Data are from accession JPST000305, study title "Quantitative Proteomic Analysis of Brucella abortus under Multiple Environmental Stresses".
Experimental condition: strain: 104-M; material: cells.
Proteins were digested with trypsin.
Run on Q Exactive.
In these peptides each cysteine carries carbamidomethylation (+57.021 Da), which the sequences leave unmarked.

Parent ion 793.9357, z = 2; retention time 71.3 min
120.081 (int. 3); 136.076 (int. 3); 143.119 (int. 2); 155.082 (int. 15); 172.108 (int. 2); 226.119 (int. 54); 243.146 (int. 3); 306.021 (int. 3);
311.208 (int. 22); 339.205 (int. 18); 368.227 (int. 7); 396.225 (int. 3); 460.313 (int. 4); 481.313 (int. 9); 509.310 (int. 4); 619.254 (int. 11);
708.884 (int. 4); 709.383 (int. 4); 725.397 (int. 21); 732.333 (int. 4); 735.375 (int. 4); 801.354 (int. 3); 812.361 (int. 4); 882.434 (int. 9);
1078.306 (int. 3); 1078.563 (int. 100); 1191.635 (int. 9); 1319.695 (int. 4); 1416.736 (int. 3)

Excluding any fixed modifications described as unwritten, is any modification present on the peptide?
No reportable modification.

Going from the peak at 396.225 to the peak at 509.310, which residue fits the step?
The gap comes to 113.085. The residue that fits is leucine or isoleucine (L/I), residue mass 113.084.

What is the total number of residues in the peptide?
15 residues long.

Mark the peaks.
460.313	y4
735.375	y6
882.434	y7
1078.563	y9
1191.635	y10
1319.695	y12
1416.736	y13
708.884	y13 2+
396.225	b5
509.310	b6
143.119	a2
368.227	a5
481.313	a6
155.082	internal PG
226.119	internal PGA
339.205	internal LPGA
619.254	internal PVFCD
120.081	imm F
709.383	y13 2+ 13C

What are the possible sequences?
GLPGALPVFCDISLK, 0.99